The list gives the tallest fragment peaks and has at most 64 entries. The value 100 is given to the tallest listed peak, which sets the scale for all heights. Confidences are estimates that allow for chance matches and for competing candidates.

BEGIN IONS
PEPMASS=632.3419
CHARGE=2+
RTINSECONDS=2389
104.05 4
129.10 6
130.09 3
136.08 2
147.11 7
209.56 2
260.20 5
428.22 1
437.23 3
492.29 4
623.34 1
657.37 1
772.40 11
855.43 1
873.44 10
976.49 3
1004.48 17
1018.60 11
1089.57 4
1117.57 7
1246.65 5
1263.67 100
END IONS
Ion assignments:
147.11: y1 +K
260.20: y2 +L
492.29: y4 +TM
657.37: b6
772.40: b7 +D
873.44: b8 +T
437.23: b8^2+
1004.48: b9 +M
1117.57: b10 +L
129.10: y1-H2O
130.09: y1-NH3
1089.57: y10-H2O
855.43: b8-H2O
428.22: b8-H2O^2+
976.49: a9
623.34: precursor-H2O^2+
1263.67: precursor
104.05: immonium M
Peptide call: RTLTGQDTMLK
Probability correct: 0.99
Modifications: none
Mass error: +3.1 ppm
Bond coverage: 5 of 10
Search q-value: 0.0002
Neutral mass: 1262.669 Da
Order taken from the database: R1-Q6

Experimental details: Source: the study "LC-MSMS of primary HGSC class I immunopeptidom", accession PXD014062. Sampled organism(s): Homo sapiens. The sample: material: ovarian tumor tissue; clinical group: high-grade serous ovarian carcinoma; extract: MHC class I immunoprecipitated peptides (W6/32). Protease treatment was omitted before the peptides were measured. Data were collected on Q Exactive HF.